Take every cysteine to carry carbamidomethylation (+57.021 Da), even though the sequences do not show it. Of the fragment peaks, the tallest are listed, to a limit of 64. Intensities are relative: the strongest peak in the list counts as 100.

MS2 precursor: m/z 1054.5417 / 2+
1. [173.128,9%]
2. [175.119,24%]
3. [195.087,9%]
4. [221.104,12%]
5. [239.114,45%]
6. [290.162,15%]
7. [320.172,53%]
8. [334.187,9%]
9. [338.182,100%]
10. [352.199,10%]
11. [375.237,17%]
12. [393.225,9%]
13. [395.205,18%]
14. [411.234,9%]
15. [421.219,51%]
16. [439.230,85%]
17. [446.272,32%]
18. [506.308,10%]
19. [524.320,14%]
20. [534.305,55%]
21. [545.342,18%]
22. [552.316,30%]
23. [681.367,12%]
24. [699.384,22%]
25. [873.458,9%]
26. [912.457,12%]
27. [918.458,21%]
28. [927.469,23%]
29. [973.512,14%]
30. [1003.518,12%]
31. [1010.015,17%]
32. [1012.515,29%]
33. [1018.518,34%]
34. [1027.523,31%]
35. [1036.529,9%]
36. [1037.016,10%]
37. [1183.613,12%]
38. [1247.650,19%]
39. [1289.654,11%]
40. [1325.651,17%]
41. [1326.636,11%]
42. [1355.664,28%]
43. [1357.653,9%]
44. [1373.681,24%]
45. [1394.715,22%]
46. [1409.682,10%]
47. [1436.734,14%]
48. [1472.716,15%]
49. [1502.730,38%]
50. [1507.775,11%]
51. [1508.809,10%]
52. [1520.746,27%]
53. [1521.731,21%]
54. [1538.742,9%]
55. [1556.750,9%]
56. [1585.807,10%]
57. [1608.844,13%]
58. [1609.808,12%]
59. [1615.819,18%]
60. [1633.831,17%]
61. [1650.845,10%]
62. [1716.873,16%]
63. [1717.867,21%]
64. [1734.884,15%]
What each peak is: 175.119 [y1]; 375.237 [y3]; 446.272 [y4]; 545.342 [y5]; 1409.682 [y11]; 1556.750 [y12]; 338.182 [b3]; 439.230 [b4]; 552.316 [b5]; 699.384 [b6]; 1538.742 [y12-H2O]; 320.172 [b3-H2O]; 421.219 [b4-H2O]; 534.305 [b5-H2O]; 681.367 [b6-H2O]; 173.128 [a2]; 411.234 [a4]; 524.320 [a5]; 221.104 [internal HT-H2O]; 239.114 [internal HT]; 334.187 [internal LHT-H2O]; 352.199 [internal LHT]
Suggested sequence: SLHTLFGDELCK[Hex]VASLR (85%)
Molecular formula: C91H150N24O31S
Theoretical neutral mass: 2107.0620 Da
Error: +3.3 ppm
Bond coverage: 8 of 16
Protein: Albumin (ALB, P02769)
Position in protein: 89-105
Taxon: Bos taurus
Residues whose order the peaks leave open: S1-H3, G7-K12, S15-L16

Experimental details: The sample derives from Bos taurus. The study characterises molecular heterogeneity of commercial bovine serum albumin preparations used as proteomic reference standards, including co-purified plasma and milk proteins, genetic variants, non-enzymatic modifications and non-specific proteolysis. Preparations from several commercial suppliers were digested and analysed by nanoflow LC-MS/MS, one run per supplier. Experimental condition: material: commercial serum albumin preparation; commercial source: Merck-Sigma; extract: reduced, carbamidomethylated, trypsin digest. Proteolysis: trypsin. Peptides were fragmented with HCD and the spectra were recorded on Q Exactive.